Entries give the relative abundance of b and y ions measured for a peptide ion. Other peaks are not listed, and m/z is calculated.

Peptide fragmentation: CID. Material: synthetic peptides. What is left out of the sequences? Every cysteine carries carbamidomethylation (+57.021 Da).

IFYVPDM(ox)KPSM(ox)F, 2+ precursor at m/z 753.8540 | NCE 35
261.1598; 10 [b2]
313.1216; 1 [y2]
386.6721; 1 [y6²⁺]
400.1537; 1 [y3]
424.2231; 33 [b3]
444.1855; 1 [y7²⁺]
492.7119; 17 [y8²⁺]
497.2065; 3 [y4]
523.2915; 19 [b4]
542.2461; 5 [y9²⁺]
554.2808; 1 [b9²⁺]
620.3442; 1 [b5]
623.7778; 10 [y10²⁺]
625.3014; 2 [y5]
671.3145; 6 [b11²⁺]
697.3120; 2 [y11²⁺]
735.3712; 1 [b6]
772.3368; 6 [y6]
882.4066; 1 [b7]
887.3638; 2 [y7]
984.4165; 100 [y8]
1010.5016; 2 [b8]
1083.4850; 14 [y9]
1107.5543; 1 [b9]
1194.5863; 1 [b10]
1246.5482; 5 [y10]
1341.6217; 1 [b11]
1393.6167; 1 [y11]

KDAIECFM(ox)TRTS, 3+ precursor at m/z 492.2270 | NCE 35
158.0868; 1 [b3²⁺]
182.1030; 1 [y3²⁺]
207.0975; 10 [y2]
232.6268; 2 [y4²⁺]
244.1292; 9 [b2]
279.1501; 4 [b5²⁺]
306.1445; 10 [y5²⁺]
315.1663; 6 [b3]
359.1654; 18 [b6²⁺]
363.1987; 19 [y3]
379.6787; 35 [y6²⁺]
428.2504; 43 [b4]
432.6996; 26 [b7²⁺]
459.6940; 33 [y7²⁺]
464.2463; 82 [y4]
506.2173; 35 [b8²⁺]
524.2153; 41 [y8²⁺]
556.7412; 9 [b9²⁺]
557.2930; 38 [b5]
580.7574; 7 [y9²⁺]
611.2817; 83 [y5]
616.2759; 8 [y10²⁺]
634.7917; 56 [b10²⁺]
673.7894; 12 [y11²⁺]
685.3156; 100 [b11²⁺]
717.3236; 39 [b6]
758.3502; 19 [y6]
864.3920; 13 [b7]
918.3808; 2 [y7]
1011.4274; 1 [b8]
1047.4233; 1 [y8]
1112.4751; 1 [b9]

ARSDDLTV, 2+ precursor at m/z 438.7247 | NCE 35
215.6059; 1 [b4²⁺]
219.1339; 18 [y2]
228.1455; 1 [b2]
273.1194; 1 [b5²⁺]
315.1775; 1 [b3]
329.6614; 1 [b6²⁺]
332.2180; 1 [y3]
380.1852; 54 [b7²⁺]
403.2061; 1 [y7²⁺]
430.2045; 100 [b4]
545.2314; 2 [b5]
562.2719; 1 [y5]
649.3039; 1 [y6]
658.3155; 34 [b6]
759.3632; 71 [b7]

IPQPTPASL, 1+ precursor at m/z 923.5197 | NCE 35
290.1711; 1 [y3]
339.2027; 10 [b3]
387.2238; 62 [y4]
436.2554; 5 [b4]
488.2715; 6 [y5]
537.3031; 43 [b5]
585.3243; 100 [y6]
634.3559; 1 [b6]
705.3930; 18 [b7]
713.3828; 17 [y7]
792.4250; 20 [b8]
810.4356; 55 [y8]

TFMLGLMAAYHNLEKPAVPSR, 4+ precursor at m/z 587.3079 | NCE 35
175.1190; 1 [y1]
229.6397; 1 [y4²⁺]
249.1234; 34 [b2]
252.1572; 1 [y7³⁺]
262.1510; 1 [y2]
295.1714; 1 [y8³⁺]
313.6847; 6 [y6²⁺]
359.2037; 3 [y3]
370.8804; 1 [y10³⁺]
377.7321; 2 [y7²⁺]
380.1638; 17 [b3]
416.5667; 2 [y11³⁺]
442.2534; 2 [y8²⁺]
458.2722; 3 [y4]
470.9211; 3 [y12³⁺]
493.2479; 9 [b4]
494.6002; 8 [y13³⁺]
498.7955; 1 [y9²⁺]
518.2792; 8 [y14³⁺]
529.3093; 2 [y5]
550.2694; 3 [b5]
555.8170; 3 [y10²⁺]
561.9594; 28 [y15³⁺]
574.2899; 3 [b15³⁺]
599.6541; 8 [y16³⁺]
618.6612; 100 [y17³⁺]
618.7988; 100 [b11²⁺]
624.3464; 4 [y11²⁺]
626.3621; 7 [y6]
630.3198; 1 [b17³⁺]
663.3426; 5 [b18³⁺]
663.3535; 5 [b6]
675.8203; 1 [b12²⁺]
695.6935; 3 [b19³⁺]
705.8781; 5 [y12²⁺]
724.7042; 1 [b20³⁺]
732.3623; 2 [b13²⁺]
741.3966; 9 [y13²⁺]
749.0588; 12 [y20³⁺]
754.4570; 1 [y7]
776.9152; 9 [y14²⁺]
794.3939; 1 [b7]
796.8836; 2 [b14²⁺]
842.4354; 9 [y15²⁺]
860.9311; 1 [b15²⁺]
865.4310; 2 [b8]
883.4996; 1 [y8]
898.9774; 1 [y16²⁺]
909.4575; 1 [b16²⁺]
927.4882; 4 [y17²⁺]
936.4681; 1 [b9]
996.5837; 1 [y9]
1049.5504; 1 [y19²⁺]
1110.6266; 1 [y10]
1236.5905; 1 [b11]
1247.6855; 1 [y11]
1410.7488; 1 [y12]
1463.7174; 1 [b13]
1592.7600; 1 [b14]

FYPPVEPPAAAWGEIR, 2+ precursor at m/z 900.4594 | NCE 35
288.2030; 1 [y2]
311.1390; 1 [b2]
408.1918; 1 [b3]
417.2456; 1 [y3]
437.2325; 1 [y8²⁺]
474.2671; 1 [y4]
505.2445; 1 [b4]
534.2853; 1 [y10²⁺]
604.3130; 1 [b5]
648.3408; 1 [y12²⁺]
660.3464; 1 [y5]
696.8671; 1 [y13²⁺]
731.3835; 1 [y6]
733.3555; 6 [b6]
745.3936; 100 [y14²⁺]
802.4206; 1 [y7]
830.4083; 1 [b7]
873.4577; 1 [y8]
927.4611; 1 [b8]
970.5105; 1 [y9]
998.4982; 1 [b9]
1067.5632; 8 [y10]
1069.5353; 1 [b10]
1140.5724; 1 [b11]
1196.6058; 1 [y11]
1295.6743; 1 [y12]
1326.6517; 1 [b12]
1392.7271; 2 [y13]
1489.7798; 1 [y14]
1512.7158; 1 [b14]
1625.7998; 1 [b15]

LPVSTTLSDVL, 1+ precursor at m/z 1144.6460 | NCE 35
346.1973; 1 [y3]
397.2445; 2 [b4]
433.2293; 1 [y4]
498.2922; 10 [b5]
546.3134; 1 [y5]
599.3399; 16 [b6]
647.3610; 1 [y6]
712.4240; 19 [b7]
748.4087; 4 [y7]
799.4560; 18 [b8]
835.4407; 3 [y8]
914.4829; 96 [b9]
934.5092; 1 [y9]
1013.5513; 100 [b10]
1031.5619; 5 [y10]

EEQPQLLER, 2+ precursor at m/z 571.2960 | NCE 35
175.1190; 5 [y1]
259.0925; 2 [b2]
265.6685; 1 [y4²⁺]
304.1616; 27 [y2]
329.6978; 1 [y5²⁺]
378.2242; 21 [y6²⁺]
387.1510; 7 [b3]
417.2456; 32 [y3]
442.2534; 14 [y7²⁺]
484.2038; 1 [b4]
506.7747; 1 [y8²⁺]
530.3297; 14 [y4]
612.2624; 1 [b5]
658.3882; 2 [y5]
725.3464; 2 [b6]
755.4410; 100 [y6]
838.4305; 3 [b7]
883.4996; 8 [y7]
967.4731; 2 [b8]

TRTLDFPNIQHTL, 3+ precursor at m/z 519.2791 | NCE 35
180.1055; 1 [b3²⁺]
233.1496; 1 [y2]
236.6475; 1 [b4²⁺]
258.1561; 1 [b2]
294.1610; 1 [b5²⁺]
306.1792; 3 [y5²⁺]
359.2037; 6 [b3]
363.2007; 1 [y6²⁺]
367.6952; 16 [b6²⁺]
370.2085; 11 [y3]
411.7271; 100 [y7²⁺]
416.2216; 21 [b7²⁺]
472.2878; 2 [b4]
473.2431; 19 [b8²⁺]
485.2613; 9 [y8²⁺]
498.2671; 29 [y4]
529.7851; 18 [b9²⁺]
542.7747; 1 [y9²⁺]
587.3148; 14 [b5]
593.8144; 14 [b10²⁺]
599.3168; 1 [y10²⁺]
611.3511; 11 [y5]
649.8406; 1 [y11²⁺]
662.3439; 4 [b11²⁺]
712.8677; 11 [b12²⁺]
725.3940; 16 [y6]
727.8912; 1 [y12²⁺]
734.3832; 63 [b6]
822.4468; 11 [y7]
831.4359; 1 [b7]
945.4789; 6 [b8]
969.5153; 1 [y8]
1058.5629; 1 [b9]

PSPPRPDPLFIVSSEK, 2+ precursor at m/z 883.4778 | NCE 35
276.1554; 1 [y2]
282.1448; 1 [b3]
363.1874; 2 [y3]
379.1976; 1 [b4]
450.2195; 9 [y4]
461.7658; 1 [y8²⁺]
479.2613; 1 [b9²⁺]
510.2922; 1 [y9²⁺]
535.2987; 3 [b5]
549.2878; 7 [y5]
552.7955; 3 [b10²⁺]
567.8057; 1 [y10²⁺]
609.3375; 4 [b11²⁺]
616.3321; 1 [y11²⁺]
632.3515; 1 [b6]
658.8717; 3 [b12²⁺]
662.3719; 6 [y6]
694.3826; 1 [y12²⁺]
702.3877; 3 [b13²⁺]
742.9090; 1 [y13²⁺]
745.9037; 2 [b14²⁺]
747.3784; 100 [b7]
791.4354; 42 [y14²⁺]
809.4404; 5 [y7]
810.4250; 10 [b15²⁺]
834.9514; 6 [y15²⁺]
844.4312; 2 [b8]
922.5244; 1 [y8]
957.5153; 5 [b9]
1019.5771; 96 [y9]
1104.5836; 11 [b10]
1134.6041; 2 [y10]
1217.6677; 12 [b11]
1231.6569; 7 [y11]
1316.7361; 14 [b12]
1387.7579; 1 [y12]
1403.7682; 3 [b13]
1484.8108; 1 [y13]
1490.8002; 2 [b14]
1581.8635; 1 [y14]
1619.8428; 4 [b15]

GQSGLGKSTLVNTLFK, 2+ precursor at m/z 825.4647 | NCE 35
273.1194; 1 [b3]
294.1812; 4 [y2]
330.1408; 1 [b4]
358.1903; 1 [b8²⁺]
407.2653; 3 [y3]
443.2249; 4 [b5]
465.2562; 1 [b10²⁺]
468.2816; 1 [y8²⁺]
500.2463; 2 [b6]
508.3130; 2 [y4]
571.8118; 1 [b12²⁺]
604.3559; 6 [y11²⁺]
622.3357; 11 [b13²⁺]
622.3559; 11 [y5]
628.3413; 6 [b7]
689.4086; 9 [y13²⁺]
715.3734; 6 [b8]
721.4243; 9 [y6]
732.9247; 19 [y14²⁺]
752.4119; 8 [b15²⁺]
796.9540; 12 [y15²⁺]
816.4210; 100 [b9]
834.5084; 4 [y7]
929.5051; 10 [b10]
935.5560; 10 [y8]
1022.5881; 26 [y9]
1028.5735; 6 [b11]
1142.6165; 6 [b12]
1150.6830; 6 [y10]
1207.7045; 17 [y11]
1243.6641; 1 [b13]
1320.7886; 4 [y12]
1356.7482; 7 [b14]
1377.8101; 1 [y13]
1464.8420; 4 [y14]
1503.8165; 4 [b15]